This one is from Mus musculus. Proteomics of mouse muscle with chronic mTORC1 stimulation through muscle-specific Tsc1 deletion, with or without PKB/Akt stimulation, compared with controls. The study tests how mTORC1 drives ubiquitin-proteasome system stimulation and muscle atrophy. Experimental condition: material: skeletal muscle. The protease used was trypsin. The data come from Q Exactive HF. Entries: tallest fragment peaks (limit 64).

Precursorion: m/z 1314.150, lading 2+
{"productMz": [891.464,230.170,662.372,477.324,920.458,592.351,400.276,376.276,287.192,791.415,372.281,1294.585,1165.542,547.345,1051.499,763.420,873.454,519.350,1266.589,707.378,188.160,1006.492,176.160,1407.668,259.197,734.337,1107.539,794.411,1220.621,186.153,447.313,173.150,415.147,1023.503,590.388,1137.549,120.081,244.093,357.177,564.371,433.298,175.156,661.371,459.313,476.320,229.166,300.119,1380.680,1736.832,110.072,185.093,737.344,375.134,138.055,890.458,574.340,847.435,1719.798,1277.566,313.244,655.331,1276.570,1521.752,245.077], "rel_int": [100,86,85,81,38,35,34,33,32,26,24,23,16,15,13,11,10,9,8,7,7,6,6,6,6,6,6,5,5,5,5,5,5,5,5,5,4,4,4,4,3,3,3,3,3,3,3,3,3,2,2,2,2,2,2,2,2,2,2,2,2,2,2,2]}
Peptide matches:
- (+229.16)-GLFDEEMNEILTDPSDDTK(+229.16): 99%
Mods: a TMT 6/10/11-plex tag on the N-terminus and a TMT 6/10/11-plex tag on K19; Molecular formula: C107[13C]8H181N23[15N]2O42S; Share of listed intensity explained: 91%; Bonds covered: 18 of 18; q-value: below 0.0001; Residues whose order the peaks leave open: none
Fragment matches:
891.464	y_6
230.170	tag ion
662.372	b_4
477.324	y_2
920.458	b_6
592.351	y_3
400.276	b_2
376.276	y_1
287.192	b_1
791.415	b_5
372.281	a_2
1294.585	b_9
1165.542	b_8
547.345	b_3
1051.499	b_7
763.420	a_5
873.454	y_6-H2O
519.350	a_3
1266.589	a_9
707.378	y_4
1006.492	y_7
1407.668	b_10
259.197	a_1
1107.539	y_8
794.411	y_5
1220.621	y_9
415.147	internal DPSD
1023.503	a_7
1137.549	a_8
120.081	immonium F
244.093	internal NE
357.177	internal NEI
459.313	y_2-H2O
300.119	internal DPS
1736.832	b_13
185.093	internal PS
375.134	internal EMN
574.340	y_3-H2O
1719.798	b_13-NH3
1277.566	b_9-NH3
1276.570	b_9-H2O
245.077	internal DE